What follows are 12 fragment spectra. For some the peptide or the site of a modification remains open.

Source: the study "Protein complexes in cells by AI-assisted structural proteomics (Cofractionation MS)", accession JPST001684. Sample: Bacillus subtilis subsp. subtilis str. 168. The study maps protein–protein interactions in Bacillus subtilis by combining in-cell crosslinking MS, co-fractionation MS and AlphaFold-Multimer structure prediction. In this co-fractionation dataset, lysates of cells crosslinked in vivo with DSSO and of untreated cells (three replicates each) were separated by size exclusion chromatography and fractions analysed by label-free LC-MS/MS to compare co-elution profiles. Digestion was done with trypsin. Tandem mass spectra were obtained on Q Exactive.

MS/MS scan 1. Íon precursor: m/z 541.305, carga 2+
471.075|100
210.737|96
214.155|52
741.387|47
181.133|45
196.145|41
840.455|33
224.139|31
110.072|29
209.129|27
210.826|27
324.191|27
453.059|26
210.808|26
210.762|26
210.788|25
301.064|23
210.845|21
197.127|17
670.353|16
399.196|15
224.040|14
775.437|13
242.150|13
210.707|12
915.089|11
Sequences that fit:
  QLVASLAHDK, 90%
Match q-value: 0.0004 | Organism: Bacillus subtilis
Peak annotations: a2 (214.155), y7 (741.387), y8 (840.455), b2-H2O (224.139), immonium H (110.072), b3-NH3 (324.191), y6 (670.353), y3 (399.196), b2 (242.150)

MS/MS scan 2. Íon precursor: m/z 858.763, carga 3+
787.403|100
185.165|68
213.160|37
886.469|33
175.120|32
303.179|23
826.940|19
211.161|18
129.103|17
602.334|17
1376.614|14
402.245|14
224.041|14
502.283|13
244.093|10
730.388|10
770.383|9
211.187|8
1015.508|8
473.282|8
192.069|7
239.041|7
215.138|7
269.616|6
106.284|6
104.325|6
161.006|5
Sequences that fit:
  VLTNEEASKLIDMDEVGQEAVQR, 99%
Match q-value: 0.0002 | Organism: Bacillus subtilis
Peak annotations: y7 (787.403), a2 (185.165), b2 (213.160), y8 (886.469), y1 (175.120), y2 (303.179), y5 (602.334), y12 (1376.614), y3 (402.245), int NE (244.093), y6 (730.388), y7-NH3 (770.383), y9 (1015.508), y4 (473.282), int LT (215.138)

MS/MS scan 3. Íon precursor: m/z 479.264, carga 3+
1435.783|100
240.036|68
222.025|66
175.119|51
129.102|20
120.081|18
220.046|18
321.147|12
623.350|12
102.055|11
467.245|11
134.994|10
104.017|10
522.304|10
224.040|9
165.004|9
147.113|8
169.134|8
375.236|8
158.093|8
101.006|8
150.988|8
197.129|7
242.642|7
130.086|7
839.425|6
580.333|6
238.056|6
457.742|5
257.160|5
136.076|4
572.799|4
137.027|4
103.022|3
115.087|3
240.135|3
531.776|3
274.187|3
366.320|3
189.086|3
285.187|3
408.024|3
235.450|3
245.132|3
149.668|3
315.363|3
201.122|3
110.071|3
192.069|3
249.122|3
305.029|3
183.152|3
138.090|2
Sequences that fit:
  RRGGGISETFTVR, 99%
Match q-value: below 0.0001 | Organism: Bacillus subtilis
Peak annotations: precursor (1435.783), y1 (175.119), immonium F (120.081), y5 (623.350), immonium E (102.055), b5-NH3 (467.245), y4 (522.304), y3 (375.236), y1-NH3 (158.093), b5^2 (242.642), y7 (839.425), b6-NH3 (580.333), b9^2 (457.742), y2-NH3 (257.160), b11-H2O^2 (572.799), y2 (274.187)

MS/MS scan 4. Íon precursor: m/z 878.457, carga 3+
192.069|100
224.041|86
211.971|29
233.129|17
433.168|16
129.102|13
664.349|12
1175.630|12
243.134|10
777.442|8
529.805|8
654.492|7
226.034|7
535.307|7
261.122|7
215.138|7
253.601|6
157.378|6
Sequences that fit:
  LEIKPSADSGAEPYGDLIIETSSLK, 60%
  anything else, 40%
Peak annotations: y1-H2O (129.102), y6 (664.349), y11 (1175.630), b2 (243.134), y7 (777.442), y5 (535.307), a2 (215.138)

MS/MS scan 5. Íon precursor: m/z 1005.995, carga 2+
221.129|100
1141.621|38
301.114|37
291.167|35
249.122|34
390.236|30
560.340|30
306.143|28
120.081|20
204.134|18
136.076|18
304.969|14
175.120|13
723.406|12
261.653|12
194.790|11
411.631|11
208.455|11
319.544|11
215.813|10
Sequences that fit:
  TFGAGDSYASAFIYGLVSGK, 90%
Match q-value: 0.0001 | Organism: Bacillus subtilis
Peak annotations: a2 (221.129), y11 (1141.621), int GAGD (301.114), y3 (291.167), b2 (249.122), y4 (390.236), y6 (560.340), b3 (306.143), immonium F (120.081), y2 (204.134), immonium Y (136.076), y7 (723.406)

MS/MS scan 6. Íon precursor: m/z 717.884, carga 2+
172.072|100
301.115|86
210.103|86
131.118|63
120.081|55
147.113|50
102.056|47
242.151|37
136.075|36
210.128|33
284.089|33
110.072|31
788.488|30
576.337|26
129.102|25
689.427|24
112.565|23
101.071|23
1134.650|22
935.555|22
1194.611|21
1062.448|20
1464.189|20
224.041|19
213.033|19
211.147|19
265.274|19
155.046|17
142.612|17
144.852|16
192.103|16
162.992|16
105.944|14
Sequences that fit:
  NGEAQFVINTLTK, 99%
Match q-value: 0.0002 | Organism: Bacillus subtilis
Peak annotations: b2 (172.072), b3 (301.115), immonium F (120.081), y1 (147.113), immonium E (102.056), b3-NH3 (284.089), y7 (788.488), y5 (576.337), y1-H2O (129.102), y6 (689.427), immonium Q (101.071), y10 (1134.650), y8 (935.555), b2-NH3 (155.046)

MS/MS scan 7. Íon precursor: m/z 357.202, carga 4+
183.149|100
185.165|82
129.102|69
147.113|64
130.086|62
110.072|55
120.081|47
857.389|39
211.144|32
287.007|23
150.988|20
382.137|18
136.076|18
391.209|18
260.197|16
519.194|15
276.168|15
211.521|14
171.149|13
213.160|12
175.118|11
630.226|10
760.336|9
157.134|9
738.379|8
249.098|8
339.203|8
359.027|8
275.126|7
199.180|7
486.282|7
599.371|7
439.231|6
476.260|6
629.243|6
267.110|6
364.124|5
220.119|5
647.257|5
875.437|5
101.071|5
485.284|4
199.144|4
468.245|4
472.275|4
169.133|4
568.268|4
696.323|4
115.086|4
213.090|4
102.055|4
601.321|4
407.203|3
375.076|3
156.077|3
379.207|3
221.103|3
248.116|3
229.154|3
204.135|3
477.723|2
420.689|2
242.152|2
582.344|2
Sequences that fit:
  IVPIQHHEDPLK, 99%
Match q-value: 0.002 | Organism: Bacillus subtilis
Peak annotations: a2 (185.165), y1-H2O (129.102), y1 (147.113), y1-NH3 (130.086), immonium H (110.072), int HED (382.137), y2 (260.197), int HHED (519.194), b2 (213.160), y6 (738.379), int PIQ (339.203), int PIQH (476.260), int HED-H2O (364.124), y7 (875.437), immonium Q (101.071), y4 (472.275), immonium E (102.055), y5 (601.321), int IQH (379.207)

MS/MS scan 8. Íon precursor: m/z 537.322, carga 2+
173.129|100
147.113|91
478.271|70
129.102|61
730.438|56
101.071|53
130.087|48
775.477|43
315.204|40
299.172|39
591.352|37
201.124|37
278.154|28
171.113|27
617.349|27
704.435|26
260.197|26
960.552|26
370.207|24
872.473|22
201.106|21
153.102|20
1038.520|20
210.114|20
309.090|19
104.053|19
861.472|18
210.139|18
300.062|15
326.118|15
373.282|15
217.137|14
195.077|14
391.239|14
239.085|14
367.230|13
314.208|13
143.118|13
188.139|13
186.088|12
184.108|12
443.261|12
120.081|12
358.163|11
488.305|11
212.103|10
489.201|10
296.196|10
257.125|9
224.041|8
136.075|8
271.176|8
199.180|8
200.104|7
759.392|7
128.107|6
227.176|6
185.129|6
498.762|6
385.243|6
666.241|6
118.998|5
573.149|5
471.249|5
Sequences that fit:
  LGQAIISLMK, 99%
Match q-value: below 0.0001 | Organism: Bacillus subtilis
Peak annotations: y1 (147.113), y4 (478.271), y1-H2O (129.102), immonium Q (101.071), y1-NH3 (130.087), y7 (775.477), b3 (299.172), y5 (591.352), y2 (278.154), b2 (171.113), y6 (704.435), y9 (960.552), b4 (370.207), b2-H2O (153.102), immonium M (104.053), y3 (391.239), int IIS (314.208), a2 (143.118), y8-H2O^2 (443.261), int IIS-H2O (296.196), int GQA (257.125), a3 (271.176), int AIIS (385.243)

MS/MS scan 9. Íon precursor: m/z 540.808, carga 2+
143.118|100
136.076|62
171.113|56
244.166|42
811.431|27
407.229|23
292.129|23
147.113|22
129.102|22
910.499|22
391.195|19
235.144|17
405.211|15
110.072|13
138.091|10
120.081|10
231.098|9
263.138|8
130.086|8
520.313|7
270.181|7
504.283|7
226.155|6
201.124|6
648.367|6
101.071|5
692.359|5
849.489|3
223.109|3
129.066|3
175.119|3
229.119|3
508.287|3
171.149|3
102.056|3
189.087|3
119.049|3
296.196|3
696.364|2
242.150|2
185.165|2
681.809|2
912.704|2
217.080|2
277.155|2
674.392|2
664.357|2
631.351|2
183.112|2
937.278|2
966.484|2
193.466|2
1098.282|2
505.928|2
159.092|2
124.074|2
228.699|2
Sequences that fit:
  AVVYQIYPK, 99%
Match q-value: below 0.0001 | Organism: Bacillus subtilis
Peak annotations: a2 (143.118), immonium Y (136.076), b2 (171.113), y2 (244.166), y6 (811.431), y3 (407.229), int YQ (292.129), y1 (147.113), y1-H2O (129.102), y7 (910.499), int VYQ (391.195), int VY-CO (235.144), int YQI (405.211), int VY (263.138), y1-NH3 (130.086), y4 (520.313), b3 (270.181), int VYQI (504.283), y2-H2O (226.155), y5 (648.367), immonium Q (101.071), int QI (242.150), int IY (277.155), b6 (674.392), y5-NH3 (631.351)

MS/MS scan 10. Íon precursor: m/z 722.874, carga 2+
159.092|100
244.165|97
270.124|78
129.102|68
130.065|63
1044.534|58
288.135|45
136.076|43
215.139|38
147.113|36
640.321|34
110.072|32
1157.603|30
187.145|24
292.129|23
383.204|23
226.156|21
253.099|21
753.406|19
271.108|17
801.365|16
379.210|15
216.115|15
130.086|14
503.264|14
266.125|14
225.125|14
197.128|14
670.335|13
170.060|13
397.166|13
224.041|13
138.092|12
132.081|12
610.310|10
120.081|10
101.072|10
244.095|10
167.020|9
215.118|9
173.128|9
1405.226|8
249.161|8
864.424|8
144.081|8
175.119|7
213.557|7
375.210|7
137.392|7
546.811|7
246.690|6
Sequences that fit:
  WTIYQLHQMPK, 99%
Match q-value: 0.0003 | Organism: Bacillus subtilis
Peak annotations: immonium W (159.092), y2 (244.165), b2-H2O (270.124), y1-H2O (129.102), y8 (1044.534), b2 (288.135), immonium Y (136.076), int TI (215.139), y1 (147.113), y5 (640.321), immonium H (110.072), y9 (1157.603), int TI-CO (187.145), int YQ (292.129), b3-H2O (383.204), y2-H2O (226.156), y6 (753.406), int QLH (379.210), y1-NH3 (130.086), y4 (503.264), int HQ (266.125), int TI-H2O (197.128), int HQM (397.166), immonium Q (101.072), y7-NH3 (864.424), y3 (375.210)

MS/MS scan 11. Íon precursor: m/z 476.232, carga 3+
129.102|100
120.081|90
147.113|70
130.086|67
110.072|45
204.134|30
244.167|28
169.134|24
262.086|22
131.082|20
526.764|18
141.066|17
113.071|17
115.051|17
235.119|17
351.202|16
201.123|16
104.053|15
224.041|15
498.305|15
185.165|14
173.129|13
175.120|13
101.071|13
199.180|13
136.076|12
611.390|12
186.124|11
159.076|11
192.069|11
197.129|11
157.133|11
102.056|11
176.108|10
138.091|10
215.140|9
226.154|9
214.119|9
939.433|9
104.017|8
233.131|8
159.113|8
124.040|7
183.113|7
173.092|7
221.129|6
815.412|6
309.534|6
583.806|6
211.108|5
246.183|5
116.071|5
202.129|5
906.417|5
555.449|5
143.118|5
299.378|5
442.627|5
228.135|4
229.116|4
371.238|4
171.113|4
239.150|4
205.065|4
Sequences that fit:
  GGM[+15.9949]ILC[+71.0371]REEFGK, 90%
Organism: Bacillus subtilis
Peak annotations: y1-H2O (129.102), immonium F (120.081), y1 (147.113), y1-NH3 (130.086), y2 (204.134), b3 (262.086), y8^2 (526.764), b2 (115.051), y3 (351.202), immonium M (104.053), y2-H2O (186.124), immonium E (102.056), y3^2 (176.108), y7 (939.433)

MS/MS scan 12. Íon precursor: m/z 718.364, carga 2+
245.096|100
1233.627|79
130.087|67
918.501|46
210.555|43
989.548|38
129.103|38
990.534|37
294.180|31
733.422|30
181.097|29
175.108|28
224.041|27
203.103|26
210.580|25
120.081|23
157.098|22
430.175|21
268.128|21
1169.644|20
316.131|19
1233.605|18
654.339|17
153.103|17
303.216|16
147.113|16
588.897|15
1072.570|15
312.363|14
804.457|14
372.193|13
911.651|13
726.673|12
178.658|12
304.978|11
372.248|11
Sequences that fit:
  TTPM[+15.9949]ANASTIERK, 99%
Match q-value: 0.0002 | Organism: Bacillus subtilis
Peak annotations: y11 (1233.627), y1-NH3 (130.087), y8 (918.501), y9 (989.548), y1-H2O (129.103), y6 (733.422), a2 (175.108), b2 (203.103), int PM[+15.9949]AN (430.175), int PM[+15.9949]A (316.131), y2 (303.216), y1 (147.113), y10-CH4SO (1072.570), y7 (804.457)